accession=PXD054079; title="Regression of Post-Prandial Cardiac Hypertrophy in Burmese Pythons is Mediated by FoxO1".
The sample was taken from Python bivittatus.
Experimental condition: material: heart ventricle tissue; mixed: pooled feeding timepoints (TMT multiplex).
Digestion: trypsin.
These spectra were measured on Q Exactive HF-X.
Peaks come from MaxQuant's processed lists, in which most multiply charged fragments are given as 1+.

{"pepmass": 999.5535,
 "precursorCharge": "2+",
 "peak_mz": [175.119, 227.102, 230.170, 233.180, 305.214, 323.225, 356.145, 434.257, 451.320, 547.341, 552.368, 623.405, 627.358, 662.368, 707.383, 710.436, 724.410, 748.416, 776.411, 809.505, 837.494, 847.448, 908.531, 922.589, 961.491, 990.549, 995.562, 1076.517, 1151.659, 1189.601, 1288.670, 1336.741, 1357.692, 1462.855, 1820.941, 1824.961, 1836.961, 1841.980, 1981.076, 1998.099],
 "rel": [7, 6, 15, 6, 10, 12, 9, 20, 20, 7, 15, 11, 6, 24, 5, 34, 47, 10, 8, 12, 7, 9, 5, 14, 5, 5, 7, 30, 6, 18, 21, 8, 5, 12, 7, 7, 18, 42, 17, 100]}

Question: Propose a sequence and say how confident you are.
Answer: [TMTpro]-ELDNANDLVSATK[TMTpro]
Posterior probability: 99%
Close rivals: none in contention

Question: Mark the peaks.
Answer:
305.214	cleaved tag
434.257	b1
451.320	y1
547.341	b2
552.368	y2
623.405	y3
662.368	b3
710.436	y4
748.416	a4
776.411	b4
809.505	y5
847.448	b5
922.589	y6
961.491	b6
990.549	precursor-H2O(2+)
1076.517	b7
1151.659	y8
1189.601	b8
1288.670	b9
1336.741	y10
1357.692	b10-H2O
1998.099	precursor

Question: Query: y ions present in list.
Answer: y1, y2, y3, y4, y5, y6, y8 and y10.

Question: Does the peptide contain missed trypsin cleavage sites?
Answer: No.

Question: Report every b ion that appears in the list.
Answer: b1, b2, b3, b4, b5, b6, b7, b8 and b9.